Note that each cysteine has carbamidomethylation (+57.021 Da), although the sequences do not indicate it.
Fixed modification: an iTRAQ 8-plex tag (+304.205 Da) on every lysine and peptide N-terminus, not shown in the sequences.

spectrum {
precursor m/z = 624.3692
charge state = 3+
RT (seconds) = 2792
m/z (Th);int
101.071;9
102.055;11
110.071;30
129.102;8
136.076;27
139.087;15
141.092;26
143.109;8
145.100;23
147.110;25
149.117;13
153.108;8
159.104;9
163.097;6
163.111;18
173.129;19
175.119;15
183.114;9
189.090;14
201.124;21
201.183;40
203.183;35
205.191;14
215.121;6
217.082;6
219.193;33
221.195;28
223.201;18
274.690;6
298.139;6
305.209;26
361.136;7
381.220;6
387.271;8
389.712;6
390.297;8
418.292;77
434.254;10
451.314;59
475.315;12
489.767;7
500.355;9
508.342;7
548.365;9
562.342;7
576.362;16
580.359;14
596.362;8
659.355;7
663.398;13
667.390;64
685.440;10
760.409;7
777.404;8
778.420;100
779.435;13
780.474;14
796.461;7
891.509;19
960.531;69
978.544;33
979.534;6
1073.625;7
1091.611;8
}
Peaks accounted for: 102.055 is imm. E, 173.129 is int. IS-CO, 183.114 is int. IS-H2O, 201.124 is int. IS, 217.082 is int. SE, 305.209 is tag ion, 361.136 is int. GTSD, 390.297 is a1, 418.292 is b1, 451.314 is y1, 475.315 is b2, 548.365 is a3, 562.342 is y2-H2O, 576.362 is b3, 580.359 is y2, 663.398 is b4, 667.390 is y3, 760.409 is b5-H2O, 778.420 is b5, 780.474 is y4, 891.509 is b6, 960.531 is b7-H2O, 978.544 is b7, 1073.625 is b8-H2O, 1091.611 is b8
Ranking:
1. IGTSDISLLSEK [99%]
Intensity explained: 54%; Residues the ladder does not order: none

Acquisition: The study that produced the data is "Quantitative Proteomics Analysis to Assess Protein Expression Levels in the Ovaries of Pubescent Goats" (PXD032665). The sample was taken from Capra hircus. The digesting enzyme was trypsin. Mass spectrometer used: Q Exactive HF.